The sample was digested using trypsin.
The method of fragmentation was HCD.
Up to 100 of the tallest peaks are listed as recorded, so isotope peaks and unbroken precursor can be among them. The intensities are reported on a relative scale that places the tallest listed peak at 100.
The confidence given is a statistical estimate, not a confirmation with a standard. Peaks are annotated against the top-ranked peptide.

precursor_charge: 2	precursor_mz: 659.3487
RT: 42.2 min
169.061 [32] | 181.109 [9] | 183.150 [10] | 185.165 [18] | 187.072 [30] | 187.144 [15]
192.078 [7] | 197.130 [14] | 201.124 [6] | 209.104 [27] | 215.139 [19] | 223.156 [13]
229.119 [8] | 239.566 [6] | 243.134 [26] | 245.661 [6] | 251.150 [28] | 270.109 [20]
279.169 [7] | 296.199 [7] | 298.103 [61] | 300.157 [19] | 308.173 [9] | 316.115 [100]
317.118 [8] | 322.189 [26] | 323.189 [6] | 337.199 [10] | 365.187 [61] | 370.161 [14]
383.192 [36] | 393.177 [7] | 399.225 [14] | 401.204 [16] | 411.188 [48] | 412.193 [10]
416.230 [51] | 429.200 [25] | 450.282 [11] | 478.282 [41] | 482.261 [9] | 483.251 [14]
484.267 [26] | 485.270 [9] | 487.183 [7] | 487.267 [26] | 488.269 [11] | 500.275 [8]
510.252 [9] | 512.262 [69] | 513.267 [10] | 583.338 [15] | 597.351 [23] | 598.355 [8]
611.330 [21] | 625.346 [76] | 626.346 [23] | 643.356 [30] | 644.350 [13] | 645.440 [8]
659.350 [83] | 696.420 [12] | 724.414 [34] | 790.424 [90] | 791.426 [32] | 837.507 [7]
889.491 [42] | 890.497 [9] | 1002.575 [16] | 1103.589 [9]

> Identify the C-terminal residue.
Phenylalanine, written F.

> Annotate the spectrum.
mz,ion
279.169,y2
416.230,y3
487.267,y4
643.356,y6
790.424,y7
889.491,y8
1002.575,y9
187.072,b2
316.115,b3
429.200,b4
169.061,b2-H2O
298.103,b3-H2O
411.188,b4-H2O
510.252,b5-H2O
401.204,a4
659.350,parent 2+
300.157,internal-GEL
308.173,internal-VAH
322.189,internal-AHI
399.225,internal-GELV
317.118,b3 13C
323.189,internal-AHI 13C
412.193,b4-H2O 13C
488.269,y4 13C
791.426,y7 13C
890.497,y8 13C

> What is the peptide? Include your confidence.
EGELVFGVAHIF
Conf.: 0.99

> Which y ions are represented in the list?
y2, y3, y4, y6, y7, y8 and y9.

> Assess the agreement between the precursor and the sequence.
The theoretical value, m/z 659.3455, yields a relative error of +4.8 ppm.